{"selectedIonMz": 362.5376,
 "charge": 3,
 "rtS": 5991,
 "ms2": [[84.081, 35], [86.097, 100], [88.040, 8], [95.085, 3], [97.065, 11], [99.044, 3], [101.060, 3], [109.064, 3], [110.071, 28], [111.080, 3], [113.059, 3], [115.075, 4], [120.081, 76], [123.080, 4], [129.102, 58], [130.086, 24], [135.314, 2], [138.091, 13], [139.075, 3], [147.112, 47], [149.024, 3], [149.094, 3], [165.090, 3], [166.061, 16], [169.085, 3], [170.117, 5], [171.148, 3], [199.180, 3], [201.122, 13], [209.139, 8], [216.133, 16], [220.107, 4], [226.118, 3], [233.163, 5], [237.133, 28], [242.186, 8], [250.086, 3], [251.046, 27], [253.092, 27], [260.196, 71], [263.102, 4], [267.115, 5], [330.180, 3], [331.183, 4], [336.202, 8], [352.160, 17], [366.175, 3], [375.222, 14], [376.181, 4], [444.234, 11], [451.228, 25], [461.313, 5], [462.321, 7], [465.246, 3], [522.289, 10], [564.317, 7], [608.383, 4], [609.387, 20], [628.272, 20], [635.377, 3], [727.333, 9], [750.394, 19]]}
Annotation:
84.081  immonium K-NH3
86.097  immonium L/I
88.040  immonium D
110.071  immonium H
120.081  immonium F
129.102  y1-H2O+
130.086  y1-NH3+
147.112  y1+
171.148  a2+
209.139  VH-CO internal
226.118  b4++
237.133  VH internal
242.186  y2-H2O+
253.092  HD internal
260.196  y2+
263.102  FD internal
336.202  b3+
352.160  VHD internal
366.175  HDL internal
375.222  y3+
444.234  y7++
451.228  b4+
465.246  VHDL internal
522.289  y4+
564.317  b5+
635.377  y5+
750.394  y6+
Match: VVHDLFDLK
Estimated probability: 99%
Modified residues: none
Error: -0.7 ppm
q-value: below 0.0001
Protein's organism: Saccharomyces cerevisiae
Measured neutral mass: 1084.591 Da
Order not shown by the fragments: none

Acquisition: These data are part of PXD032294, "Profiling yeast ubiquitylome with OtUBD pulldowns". Organism: Saccharomyces cerevisiae. Sample conditions: material: whole cell lysate, affinity pulldown eluate; medium: YPD; time: mid-exponential phase. The proteins had been digested by trypsin. Recorded on Q Exactive.